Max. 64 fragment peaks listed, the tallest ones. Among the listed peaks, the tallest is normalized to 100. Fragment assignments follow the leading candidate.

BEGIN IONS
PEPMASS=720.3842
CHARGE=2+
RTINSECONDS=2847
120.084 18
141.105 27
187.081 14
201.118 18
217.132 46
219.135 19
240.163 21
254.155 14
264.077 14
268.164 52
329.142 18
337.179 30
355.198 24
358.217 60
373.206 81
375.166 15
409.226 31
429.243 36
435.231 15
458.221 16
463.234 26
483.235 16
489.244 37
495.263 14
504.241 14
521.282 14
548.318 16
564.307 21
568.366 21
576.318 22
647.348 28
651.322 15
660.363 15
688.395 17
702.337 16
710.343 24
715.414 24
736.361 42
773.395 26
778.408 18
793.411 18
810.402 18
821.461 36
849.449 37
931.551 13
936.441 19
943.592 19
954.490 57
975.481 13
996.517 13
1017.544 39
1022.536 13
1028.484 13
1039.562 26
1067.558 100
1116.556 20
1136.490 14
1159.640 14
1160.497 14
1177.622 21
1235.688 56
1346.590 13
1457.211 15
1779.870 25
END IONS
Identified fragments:
* 268.164 = GIP internal
* 355.198 = y4-H2O
* 358.217 = PFL internal
* 373.206 = y4
* 429.243 = PFLA internal
* 435.231 = LAYS internal
* 463.234 = b4
* 495.263 = FLAY internal
* 548.318 = a5
* 576.318 = b5
* 647.348 = b6
* 793.411 = y8
* 810.402 = b7
* 936.441 = b9-H2O
* 954.490 = b9
* 1039.562 = a10
* 1067.558 = b10
* 1235.688 = b12
Candidate peptides:
  AFPFLAYSGIPAVS: 0.99
Modifications: none
Calculated mass: 1438.7497 Da
Error: +2.9 ppm
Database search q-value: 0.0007
From protein: Transferrin receptor protein 1 (TFRC, P02786)
Organism: Homo sapiens
Residues the ladder does not order: A1-F4, S8-G9, P11-A12, V13-S14

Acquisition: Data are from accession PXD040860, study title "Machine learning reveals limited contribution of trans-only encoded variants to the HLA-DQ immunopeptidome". The sample under study is from Homo sapiens. Conditions of this sample: run type: fraction series; strain: IHW09013; material: HLA-homozygous B lymphoblastoid cells; medium: RPMI with 15% fetal bovine serum and sodium pyruvate; extract: HLA-DQ-bound peptides (SPVL3 antibody affinity eluate); fraction: RP-HPLC fraction 27. Digestion enzyme: none used. Instrument for these spectra: TripleTOF 5600.